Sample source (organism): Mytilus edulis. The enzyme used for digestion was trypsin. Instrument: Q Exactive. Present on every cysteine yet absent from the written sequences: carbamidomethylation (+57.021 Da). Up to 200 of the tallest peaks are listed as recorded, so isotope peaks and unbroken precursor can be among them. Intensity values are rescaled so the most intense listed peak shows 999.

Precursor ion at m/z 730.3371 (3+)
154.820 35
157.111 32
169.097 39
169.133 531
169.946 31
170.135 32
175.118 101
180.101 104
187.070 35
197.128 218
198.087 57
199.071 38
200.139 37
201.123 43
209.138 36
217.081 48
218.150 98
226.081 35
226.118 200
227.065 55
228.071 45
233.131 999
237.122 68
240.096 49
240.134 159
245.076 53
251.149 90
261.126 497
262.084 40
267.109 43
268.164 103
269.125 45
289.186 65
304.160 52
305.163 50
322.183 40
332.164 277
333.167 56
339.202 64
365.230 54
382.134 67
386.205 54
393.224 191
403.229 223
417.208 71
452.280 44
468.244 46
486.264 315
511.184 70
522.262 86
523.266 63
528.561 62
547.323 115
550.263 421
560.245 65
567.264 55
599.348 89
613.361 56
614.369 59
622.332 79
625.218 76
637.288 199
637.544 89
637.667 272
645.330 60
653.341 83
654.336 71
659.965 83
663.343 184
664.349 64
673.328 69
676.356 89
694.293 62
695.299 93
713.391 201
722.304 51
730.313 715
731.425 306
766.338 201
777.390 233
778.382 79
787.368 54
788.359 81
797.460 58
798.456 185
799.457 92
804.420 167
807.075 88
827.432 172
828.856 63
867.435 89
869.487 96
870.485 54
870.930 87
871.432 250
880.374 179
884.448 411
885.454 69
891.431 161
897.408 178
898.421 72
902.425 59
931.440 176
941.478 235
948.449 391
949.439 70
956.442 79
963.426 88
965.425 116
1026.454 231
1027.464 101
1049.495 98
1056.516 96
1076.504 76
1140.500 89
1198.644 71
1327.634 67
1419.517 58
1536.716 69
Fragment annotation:
218.150  y2
289.186  y3
403.229  y4
550.263  y5
663.343  y6
777.390  y7
891.431  y8
948.449  y9
1049.495  y10
261.126  b2
332.164  b3
653.341  b6
897.408  b8
1026.454  b9
1140.500  b10
200.139  y2-H2O
201.123  y2-NH3
386.205  y4-NH3
486.264  y5-CH4SO
599.348  y6-CH4SO
713.391  y7-CH4SO
827.432  y8-CH4SO
695.299  y13-H2O(2+)
828.856  y15-NH3(2+)
197.128  b2-CH4SO
268.164  b3-CH4SO
339.202  b4-CH4SO
233.131  a2
322.183  internal-ALH
382.134  internal-HED
393.224  internal-AALH
333.167  b3 iso1
664.349  y6 iso1
1027.464  b9 iso1
Best hit: M[Oxidation]LAALHEDENTGNNLM[Oxidation]NAAK
Certainty: 0.99
PTMs: oxidation on M1 and oxidation on M16
Elemental formula: C88H145N27O34S2
Explained intensity: 41%
Bonds covered: 14 of 19
Protein match: TLN (MEDL_3174, A0A8S3Q0V7)
Position in protein: 552-571
Species: Mytilus edulis